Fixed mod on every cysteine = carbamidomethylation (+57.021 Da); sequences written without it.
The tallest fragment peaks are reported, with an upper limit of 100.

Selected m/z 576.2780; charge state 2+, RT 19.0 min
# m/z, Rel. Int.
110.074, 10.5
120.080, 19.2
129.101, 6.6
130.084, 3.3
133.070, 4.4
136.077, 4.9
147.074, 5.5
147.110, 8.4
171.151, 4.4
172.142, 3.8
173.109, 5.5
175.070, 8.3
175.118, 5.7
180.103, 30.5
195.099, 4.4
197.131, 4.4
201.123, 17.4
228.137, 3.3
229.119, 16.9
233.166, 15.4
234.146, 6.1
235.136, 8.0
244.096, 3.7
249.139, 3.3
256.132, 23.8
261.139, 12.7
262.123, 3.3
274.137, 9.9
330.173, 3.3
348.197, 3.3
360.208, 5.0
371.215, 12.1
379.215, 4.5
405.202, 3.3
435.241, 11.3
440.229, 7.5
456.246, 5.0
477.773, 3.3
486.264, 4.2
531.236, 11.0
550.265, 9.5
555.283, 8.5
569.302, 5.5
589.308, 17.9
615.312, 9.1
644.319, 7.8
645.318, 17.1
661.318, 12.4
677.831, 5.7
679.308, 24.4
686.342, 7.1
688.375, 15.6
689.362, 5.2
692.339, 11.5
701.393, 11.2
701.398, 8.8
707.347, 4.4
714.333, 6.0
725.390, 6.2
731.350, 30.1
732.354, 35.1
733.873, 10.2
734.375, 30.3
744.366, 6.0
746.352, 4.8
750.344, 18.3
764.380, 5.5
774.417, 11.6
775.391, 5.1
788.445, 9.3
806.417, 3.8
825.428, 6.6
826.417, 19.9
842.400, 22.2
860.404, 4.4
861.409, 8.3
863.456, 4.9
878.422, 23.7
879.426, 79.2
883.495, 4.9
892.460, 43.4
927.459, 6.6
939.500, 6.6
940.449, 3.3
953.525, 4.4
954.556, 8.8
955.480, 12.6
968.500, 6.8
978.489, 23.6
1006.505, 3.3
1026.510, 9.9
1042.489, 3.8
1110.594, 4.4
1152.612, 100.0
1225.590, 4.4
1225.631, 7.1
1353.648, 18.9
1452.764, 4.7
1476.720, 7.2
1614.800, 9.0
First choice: SSVFSICHSK (99%)
Modified residues: only the fixed ones
Elemental formula: C49H78N14O16S
Theoretical neutral mass: 1150.5441 Da
Cleavages seen: 7 of 9
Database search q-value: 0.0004
Neutral mass: 1150.541 Da
Fragment ions:
147.11 → y1
234.15 → y2
531.24 → y4
644.32 → y5
731.35 → y6
878.42 → y7
175.07 → b2
274.14 → b3
129.10 → y1-H2O
130.08 → y1-NH3
714.33 → y6-NH3
860.40 → y7-H2O
861.41 → y7-NH3
256.13 → b3-H2O
147.07 → a2
110.07 → immonium H
120.08 → immonium F

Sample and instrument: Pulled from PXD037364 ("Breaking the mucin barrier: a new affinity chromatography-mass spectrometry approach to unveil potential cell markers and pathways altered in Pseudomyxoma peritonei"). Organisms in this study: Homo sapiens and Trypanosoma cruzi cruzi. Digest: trypsin. Spectra from TripleTOF 6600.